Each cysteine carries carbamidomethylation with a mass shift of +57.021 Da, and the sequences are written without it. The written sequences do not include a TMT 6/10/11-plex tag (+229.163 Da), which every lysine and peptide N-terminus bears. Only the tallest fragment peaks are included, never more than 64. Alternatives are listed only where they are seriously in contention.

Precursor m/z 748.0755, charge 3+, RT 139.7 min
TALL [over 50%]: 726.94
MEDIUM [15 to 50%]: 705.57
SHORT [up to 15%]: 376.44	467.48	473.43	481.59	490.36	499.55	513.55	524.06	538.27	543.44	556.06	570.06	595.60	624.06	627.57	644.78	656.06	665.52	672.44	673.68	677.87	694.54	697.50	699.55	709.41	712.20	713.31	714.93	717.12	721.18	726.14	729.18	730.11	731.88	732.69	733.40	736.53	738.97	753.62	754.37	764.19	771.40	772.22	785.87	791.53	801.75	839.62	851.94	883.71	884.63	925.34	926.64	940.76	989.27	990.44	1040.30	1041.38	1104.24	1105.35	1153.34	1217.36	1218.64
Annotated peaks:
y6	672.44
b5	791.53
b7++ +PH	513.55
b10++ +IDG	656.06
b12++ +M(ox)L	785.87
Peptide call: LTVTM(ox)PHIDGM(ox)LPVISTR, 99%
Modifications: oxidation on M5 and oxidation on M11
Elemental formula: C95[13C]4H169N24[15N]O29S2
Theoretical neutral mass: 2241.2064 Da
Precursor mass error: -0.8 ppm
Explained intensity: 11%
Cleavages seen: 4 of 17
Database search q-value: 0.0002
Measured neutral mass: 2241.205 Da
Order taken from the database: L1-M5, P6-H7, I8-G10, M11-L12, P13-R18

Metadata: Source species: Homo sapiens. Experimental condition: run type: fraction series; material: hiPSC-derived pancreatic endocrine cells and adult pancreatic islets (mixed in TMT pool); extract: basic pH reversed-phase peptide fraction. For digestion, trypsin was used. Recorded with CID fragmentation (instrument: Orbitrap Fusion). MS2 resolution: low (0.5 m/z tolerance).